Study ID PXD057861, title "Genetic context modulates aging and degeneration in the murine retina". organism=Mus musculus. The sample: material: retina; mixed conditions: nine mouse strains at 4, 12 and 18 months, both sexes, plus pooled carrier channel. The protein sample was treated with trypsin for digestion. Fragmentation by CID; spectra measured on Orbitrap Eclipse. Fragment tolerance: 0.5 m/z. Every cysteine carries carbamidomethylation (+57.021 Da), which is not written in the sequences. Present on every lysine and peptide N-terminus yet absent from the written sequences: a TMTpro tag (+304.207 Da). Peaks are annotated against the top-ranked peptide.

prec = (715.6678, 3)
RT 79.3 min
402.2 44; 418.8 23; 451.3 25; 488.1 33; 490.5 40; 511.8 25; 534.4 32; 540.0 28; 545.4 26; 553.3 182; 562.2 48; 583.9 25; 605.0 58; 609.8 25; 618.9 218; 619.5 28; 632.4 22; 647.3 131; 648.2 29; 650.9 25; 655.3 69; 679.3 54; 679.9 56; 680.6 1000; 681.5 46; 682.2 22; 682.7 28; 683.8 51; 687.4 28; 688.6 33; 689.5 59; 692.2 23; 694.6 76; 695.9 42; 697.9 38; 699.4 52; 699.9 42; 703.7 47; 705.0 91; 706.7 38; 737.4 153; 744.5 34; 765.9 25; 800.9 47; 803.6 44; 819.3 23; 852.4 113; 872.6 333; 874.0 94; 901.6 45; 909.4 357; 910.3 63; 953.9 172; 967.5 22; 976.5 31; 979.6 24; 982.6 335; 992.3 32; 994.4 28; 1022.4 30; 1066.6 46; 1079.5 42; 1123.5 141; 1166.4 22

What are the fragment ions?
y(3) 402.2
y(9)²⁺ 511.8
b(2) 534.4
b(8)-H2O²⁺ 553.3
b(8)²⁺ 562.2
y(11)²⁺ 583.9
b(9)²⁺ 618.9
b(3) or b(10)²⁺ 647.3
b(4)-NH3 687.4
b(11)²⁺ 705.0
y(6) 737.4
b(5) 819.3
y(7) 852.4
b(14)²⁺ 872.6
y(8) 909.4
y(8) isotope 910.3
b(15)²⁺ 953.9
b(6) 979.6
b(16)²⁺ 982.6
y(9) 1022.4
b(7) 1066.6
y(10) 1079.5
b(8) 1123.5
y(11) 1166.4

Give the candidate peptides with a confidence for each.
TQLGDCSGIGDPTHYGY [99%]